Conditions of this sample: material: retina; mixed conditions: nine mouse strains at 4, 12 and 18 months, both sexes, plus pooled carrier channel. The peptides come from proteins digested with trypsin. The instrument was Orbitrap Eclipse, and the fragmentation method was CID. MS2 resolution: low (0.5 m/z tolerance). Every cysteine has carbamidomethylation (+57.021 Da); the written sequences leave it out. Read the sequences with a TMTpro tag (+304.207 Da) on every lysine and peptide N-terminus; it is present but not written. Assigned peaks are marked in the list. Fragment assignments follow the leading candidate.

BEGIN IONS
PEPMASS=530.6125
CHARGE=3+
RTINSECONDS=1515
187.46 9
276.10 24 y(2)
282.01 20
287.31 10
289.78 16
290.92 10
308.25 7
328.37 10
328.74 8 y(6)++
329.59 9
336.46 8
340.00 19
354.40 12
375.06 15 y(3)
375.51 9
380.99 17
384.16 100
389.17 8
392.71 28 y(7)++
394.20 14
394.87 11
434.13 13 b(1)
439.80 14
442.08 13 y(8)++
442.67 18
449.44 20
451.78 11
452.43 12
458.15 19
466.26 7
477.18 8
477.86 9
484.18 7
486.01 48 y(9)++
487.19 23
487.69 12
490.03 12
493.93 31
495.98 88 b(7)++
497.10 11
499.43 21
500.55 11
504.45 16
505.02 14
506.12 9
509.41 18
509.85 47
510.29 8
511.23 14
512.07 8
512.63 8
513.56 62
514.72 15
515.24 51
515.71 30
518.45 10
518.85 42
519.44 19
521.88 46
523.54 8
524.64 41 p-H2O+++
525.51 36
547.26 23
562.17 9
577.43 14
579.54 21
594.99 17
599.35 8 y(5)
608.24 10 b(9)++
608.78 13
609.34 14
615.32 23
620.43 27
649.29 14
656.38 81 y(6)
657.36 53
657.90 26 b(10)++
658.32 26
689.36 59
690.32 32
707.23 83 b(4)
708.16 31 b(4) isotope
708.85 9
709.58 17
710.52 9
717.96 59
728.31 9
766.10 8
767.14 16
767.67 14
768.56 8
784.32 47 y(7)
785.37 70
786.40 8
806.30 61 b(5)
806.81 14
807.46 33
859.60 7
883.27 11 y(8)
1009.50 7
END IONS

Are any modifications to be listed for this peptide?
No modification to report.

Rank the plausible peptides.
EGESVQGSHVTR
Certainty: 0.99

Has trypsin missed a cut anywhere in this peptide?
No missed sites.

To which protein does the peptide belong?
SEC14-like protein 1 (Sec14l1, A8Y5H7), residues 616 to 627.